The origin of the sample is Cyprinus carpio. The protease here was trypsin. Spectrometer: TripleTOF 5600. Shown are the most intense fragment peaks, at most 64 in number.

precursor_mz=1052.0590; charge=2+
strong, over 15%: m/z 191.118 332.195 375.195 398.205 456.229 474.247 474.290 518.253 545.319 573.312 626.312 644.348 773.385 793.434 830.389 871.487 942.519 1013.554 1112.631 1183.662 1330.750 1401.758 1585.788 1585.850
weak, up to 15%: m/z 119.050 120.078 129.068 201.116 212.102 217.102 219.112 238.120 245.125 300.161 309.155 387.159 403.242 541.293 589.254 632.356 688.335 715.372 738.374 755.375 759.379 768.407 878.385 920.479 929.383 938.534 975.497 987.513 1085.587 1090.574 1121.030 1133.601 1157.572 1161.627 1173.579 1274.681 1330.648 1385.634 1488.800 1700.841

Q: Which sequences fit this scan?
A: AFLADPSAFAVAAPAASAVEVK (99%)

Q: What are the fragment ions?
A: imm. F 120.078, a2 191.118, b2 219.112, b3 332.195, y4 474.290, b5 518.253, y5 545.319, y6 632.356, b8-H2O 755.375, b8 773.385, y17++ 793.434, y9 871.487, y10 942.519, y11 1013.554, b11 1090.574, y12 1112.631, y13 1183.662, y14 1330.750, y15 1401.758, y16 1488.800, y17 1585.850

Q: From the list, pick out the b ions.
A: b2, b3, b5, b8 and b11.

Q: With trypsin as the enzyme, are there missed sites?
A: The peptide contains none.